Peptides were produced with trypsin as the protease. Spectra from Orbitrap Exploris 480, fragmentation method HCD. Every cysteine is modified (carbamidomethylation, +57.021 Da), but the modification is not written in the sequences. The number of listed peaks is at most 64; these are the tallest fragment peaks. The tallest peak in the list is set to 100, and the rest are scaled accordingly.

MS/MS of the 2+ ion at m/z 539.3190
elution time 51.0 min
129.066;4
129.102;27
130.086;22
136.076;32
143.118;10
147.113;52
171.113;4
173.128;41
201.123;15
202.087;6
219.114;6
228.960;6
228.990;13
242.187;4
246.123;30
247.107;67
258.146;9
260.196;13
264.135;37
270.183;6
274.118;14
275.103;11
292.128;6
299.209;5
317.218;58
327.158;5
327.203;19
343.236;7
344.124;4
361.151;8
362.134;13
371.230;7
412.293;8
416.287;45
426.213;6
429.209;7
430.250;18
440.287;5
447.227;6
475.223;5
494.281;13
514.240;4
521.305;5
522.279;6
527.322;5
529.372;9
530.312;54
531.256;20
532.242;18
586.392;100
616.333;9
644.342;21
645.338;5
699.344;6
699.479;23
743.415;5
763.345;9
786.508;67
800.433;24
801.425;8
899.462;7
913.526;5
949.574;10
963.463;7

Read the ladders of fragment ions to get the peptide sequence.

Precursor m/z = 539.3190, charge = 2+, neutral mass = 1076.623 Da.

Reading the y ions from the C-terminus, with water plus a proton (19.018) as the start:
y1 147.113: +128.095 = K
y2 260.196: +113.083 = L/I
y3 317.218: +57.022 = G
y4 416.287: +99.069 = V
y5 529.372: +113.085 = L/I
y6 586.392: +57.020 = G
y7 699.479: +113.087 = L/I
y8 786.508: +87.029 = S
y9 949.574: +163.066 = Y
The whole peptide (MH+) lies 128.06 above the last y ion, matching Q

The assignment is QYSLGIVGIK, and calculation gives its mass as 1076.623 Da. The mass differences alone cannot distinguish L from I.

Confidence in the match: confident, 99%
Fragment annotation: 129.102 = y(1)-H2O+ | 130.086 = y(1)-NH3+ | 136.076 = immonium Y | 143.118 = internal LG-CO | 147.113 = y(1)+ | 171.113 = internal LG | 173.128 = internal SL-CO | 201.123 = internal SL | 242.187 = y(2)-H2O+ | 258.146 = internal SLG | 260.196 = y(2)+ | 264.135 = a(2)+ | 270.183 = internal GIV | 274.118 = b(2)-H2O+ | 275.103 = b(2)-NH3+ | 292.128 = b(2)+ | 299.209 = y(3)-H2O+ | 317.218 = y(3)+ | 327.203 = internal GIVG | 361.151 = b(3)-H2O+ | 362.134 = b(3)-NH3+ | 371.230 = internal SLGI | 416.287 = y(4)+ | 475.223 = b(4)-NH3+ | 529.372 = y(5)+ | 530.312 = p-H2O++ | 531.256 = b(5)-H2O+ | 532.242 = b(5)-NH3+ | 586.392 = y(6)+ | 644.342 = b(6)-H2O+ | 699.479 = y(7)+ | 743.415 = b(7)-H2O+ | 786.508 = y(8)+ | 800.433 = b(8)-H2O+ | 913.526 = b(9)-H2O+ | 949.574 = y(9)+